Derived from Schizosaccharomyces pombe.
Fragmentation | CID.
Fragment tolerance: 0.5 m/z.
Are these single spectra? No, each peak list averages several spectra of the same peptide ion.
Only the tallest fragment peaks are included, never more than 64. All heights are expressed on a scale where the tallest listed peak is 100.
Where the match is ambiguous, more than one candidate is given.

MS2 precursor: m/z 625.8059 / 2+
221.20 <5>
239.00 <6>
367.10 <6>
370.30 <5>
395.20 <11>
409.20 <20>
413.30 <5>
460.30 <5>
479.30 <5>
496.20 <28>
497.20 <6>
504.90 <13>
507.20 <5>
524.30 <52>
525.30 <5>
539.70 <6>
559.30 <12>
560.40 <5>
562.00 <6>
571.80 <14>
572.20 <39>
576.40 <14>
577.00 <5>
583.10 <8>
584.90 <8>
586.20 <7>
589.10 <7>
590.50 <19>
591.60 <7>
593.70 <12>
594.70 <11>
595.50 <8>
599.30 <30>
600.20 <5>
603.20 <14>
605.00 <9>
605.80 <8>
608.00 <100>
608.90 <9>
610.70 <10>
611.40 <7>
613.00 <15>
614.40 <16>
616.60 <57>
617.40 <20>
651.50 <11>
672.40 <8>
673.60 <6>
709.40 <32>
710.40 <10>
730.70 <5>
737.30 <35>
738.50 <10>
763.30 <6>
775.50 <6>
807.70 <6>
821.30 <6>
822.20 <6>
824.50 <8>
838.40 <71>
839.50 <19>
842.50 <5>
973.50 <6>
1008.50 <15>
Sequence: ELGLTNVDSM[+15.9949]R - almost certain, 99%
Monoisotopic mass: 1249.5973 Da
Share of listed intensity explained: 39%
Bond coverage: 5 of 10
Taxon: Schizosaccharomyces pombe
Peak annotations:
- y3, 409.20
- y4, 524.30
- y6, 737.30
- y7, 838.40
- y9, 1008.50
- y9 2+, 504.90
- b4, 413.30
- b8, 842.50
- y4-NH3, 507.20
- y7-NH3, 821.30
- b4-H2O, 395.20
- b6-NH3, 611.40
- b7-H2O, 709.40
- b8-H2O, 824.50
- p-H2O 2+, 616.60
- y4 isotope, 525.30
- y7 isotope, 839.50